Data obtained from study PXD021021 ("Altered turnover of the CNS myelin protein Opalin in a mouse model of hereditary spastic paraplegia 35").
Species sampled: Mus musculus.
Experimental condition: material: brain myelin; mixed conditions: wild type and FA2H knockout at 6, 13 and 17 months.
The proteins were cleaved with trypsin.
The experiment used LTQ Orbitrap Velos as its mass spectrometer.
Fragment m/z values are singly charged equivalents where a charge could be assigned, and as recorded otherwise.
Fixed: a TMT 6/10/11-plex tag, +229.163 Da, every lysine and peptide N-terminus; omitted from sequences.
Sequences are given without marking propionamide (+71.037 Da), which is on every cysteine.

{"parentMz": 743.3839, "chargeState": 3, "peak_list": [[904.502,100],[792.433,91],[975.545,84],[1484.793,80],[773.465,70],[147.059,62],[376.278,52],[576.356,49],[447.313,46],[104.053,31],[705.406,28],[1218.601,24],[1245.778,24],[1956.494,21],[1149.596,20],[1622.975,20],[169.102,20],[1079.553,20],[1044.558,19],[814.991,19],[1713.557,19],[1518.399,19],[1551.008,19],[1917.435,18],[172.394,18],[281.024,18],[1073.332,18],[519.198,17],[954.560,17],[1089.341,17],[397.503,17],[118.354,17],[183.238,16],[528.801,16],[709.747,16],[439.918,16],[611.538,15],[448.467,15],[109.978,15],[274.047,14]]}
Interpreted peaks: 104.053 (imm M) | 376.278 (y1) | 447.313 (y2) | 576.356 (y3) | 705.406 (y4) | 773.465 (b5) | 792.433 (y5) | 904.502 (b6) | 975.545 (b7) | 1079.553 (y7) | 1149.596 (b8)
Shortlist: {"TLESIMACCLSEEAK": "99%"}
Modifications: only the fixed ones
Molecular formula: C88[13C]8H164N20[15N]2O31S3
Monoisotopic mass: 2227.1304 Da
Mass error: -0.2 ppm
Matched intensity: 49%
Cleavages seen: 9 of 14
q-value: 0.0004
Protein match: Guanine nucleotide-binding protein G(q) subunit alpha (Gnaq, P21279)
Species: Mus musculus
Neutral mass: 2227.130 Da
Residues whose order the peaks leave open: T1-I5, C9-L10